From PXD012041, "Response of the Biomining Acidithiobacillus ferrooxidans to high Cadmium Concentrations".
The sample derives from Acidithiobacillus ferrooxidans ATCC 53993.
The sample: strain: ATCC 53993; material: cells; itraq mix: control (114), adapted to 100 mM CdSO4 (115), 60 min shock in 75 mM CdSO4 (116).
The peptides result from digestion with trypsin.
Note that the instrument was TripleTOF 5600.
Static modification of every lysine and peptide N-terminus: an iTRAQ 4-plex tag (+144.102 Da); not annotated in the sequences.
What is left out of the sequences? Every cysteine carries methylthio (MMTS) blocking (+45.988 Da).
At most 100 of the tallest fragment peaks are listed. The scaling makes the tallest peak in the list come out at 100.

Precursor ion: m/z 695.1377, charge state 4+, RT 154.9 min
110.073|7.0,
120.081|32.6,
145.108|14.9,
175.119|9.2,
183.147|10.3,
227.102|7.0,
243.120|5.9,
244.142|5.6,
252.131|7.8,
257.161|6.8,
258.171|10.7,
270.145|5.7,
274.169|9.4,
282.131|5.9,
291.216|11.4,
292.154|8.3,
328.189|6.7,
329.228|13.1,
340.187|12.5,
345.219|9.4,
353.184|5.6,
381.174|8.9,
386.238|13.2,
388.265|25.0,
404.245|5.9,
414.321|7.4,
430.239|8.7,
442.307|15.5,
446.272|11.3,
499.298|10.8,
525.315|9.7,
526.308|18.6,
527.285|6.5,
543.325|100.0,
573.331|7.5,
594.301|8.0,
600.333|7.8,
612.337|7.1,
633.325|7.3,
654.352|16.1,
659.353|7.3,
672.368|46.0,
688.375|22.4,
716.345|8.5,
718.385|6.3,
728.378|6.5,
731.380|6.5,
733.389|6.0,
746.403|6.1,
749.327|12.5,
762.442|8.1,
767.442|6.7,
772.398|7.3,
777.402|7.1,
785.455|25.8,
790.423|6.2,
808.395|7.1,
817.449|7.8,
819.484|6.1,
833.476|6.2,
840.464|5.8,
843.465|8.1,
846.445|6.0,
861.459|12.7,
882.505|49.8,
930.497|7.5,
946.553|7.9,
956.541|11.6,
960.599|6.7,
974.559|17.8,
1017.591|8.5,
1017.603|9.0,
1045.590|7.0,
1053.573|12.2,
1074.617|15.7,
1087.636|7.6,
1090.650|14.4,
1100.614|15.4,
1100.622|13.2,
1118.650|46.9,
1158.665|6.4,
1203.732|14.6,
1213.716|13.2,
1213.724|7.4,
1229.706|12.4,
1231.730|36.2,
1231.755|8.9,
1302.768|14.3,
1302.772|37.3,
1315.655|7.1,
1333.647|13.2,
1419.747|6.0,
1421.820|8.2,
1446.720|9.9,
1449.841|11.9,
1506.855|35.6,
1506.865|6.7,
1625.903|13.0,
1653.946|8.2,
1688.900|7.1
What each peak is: 175.119 is y1 +R, 345.219 is y3 +AV, 446.272 is y4 +T, 543.325 is y5 +P, 672.368 is y6 +E, 785.455 is y7 +L, 882.505 is y8 +P, 1053.573 is y10 +GN, 527.285 is y10++, 1045.590 is y19++, 329.228 is b2 +LA, 442.307 is b3 +L, 688.375 is b5 +MD, 1017.603 is b7 +KG, 1118.650 is b8 +T, 1231.730 is b9 +I, 1302.768 is b10 +A, 1449.841 is b11 +F, 1506.855 is b12 +G, 1653.946 is b13 +F, 257.161 is y2-NH3, 525.315 is y5-H2O, 654.352 is y6-H2O, 767.442 is y7-H2O, 1100.622 is b8-H2O, 1213.724 is b9-H2O, 414.321 is a3, 1090.650 is a8, 1203.732 is a9, 227.102 is internal-EP, 270.145 is internal-PTA, 340.187 is internal-PLE, 120.081 is immonium F, 145.108 is cleaved tag
Suggested sequence: LALMDKGTIAFGFAGNPLEPTAVR - 0.99
Calculated mass: 2776.5189 Da | Error: +1.0 ppm | Matched intensity: 52% | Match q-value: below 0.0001 | Source protein: NAD(P)/FAD-dependent oxidoreductase (DN052_06865, A0A2W1KJS3) | Location: 134-157